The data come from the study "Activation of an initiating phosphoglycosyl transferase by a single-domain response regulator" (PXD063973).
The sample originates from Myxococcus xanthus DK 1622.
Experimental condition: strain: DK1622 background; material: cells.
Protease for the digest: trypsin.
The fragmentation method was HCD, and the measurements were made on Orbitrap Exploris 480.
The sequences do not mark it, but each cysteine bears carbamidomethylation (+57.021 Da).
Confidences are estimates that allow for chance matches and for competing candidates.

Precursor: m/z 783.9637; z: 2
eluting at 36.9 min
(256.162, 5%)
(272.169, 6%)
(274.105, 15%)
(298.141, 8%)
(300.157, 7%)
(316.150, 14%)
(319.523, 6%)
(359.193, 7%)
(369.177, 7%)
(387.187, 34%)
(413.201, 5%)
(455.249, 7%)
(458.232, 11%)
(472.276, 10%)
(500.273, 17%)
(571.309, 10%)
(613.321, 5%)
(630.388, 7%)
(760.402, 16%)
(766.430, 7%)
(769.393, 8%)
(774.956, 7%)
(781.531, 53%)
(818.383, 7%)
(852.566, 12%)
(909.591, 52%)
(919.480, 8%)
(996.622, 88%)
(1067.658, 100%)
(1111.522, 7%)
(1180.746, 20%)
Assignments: 781.531 y7, 852.566 y8 +A, 909.591 y9 +G, 996.622 y10 +S, 1067.658 y11 +A, 1180.746 y12 +L, 316.150 b3 +LSD, 387.187 b4 +A, 500.273 b5 +L, 571.309 b6 +A, 298.141 b3-H2O, 369.177 b4-H2O, 359.193 a4, 472.276 a5, 774.956 p-H2O++, 274.105 int SDA, 300.157 int DAL
Proposed sequence: LSDALASGAPILAVIR
Match confidence: 90%
Formula: C70H123N19O21
Backbone bonds with an ion: 7 of 15
Order not shown by the fragments: L1-D3, P10-R16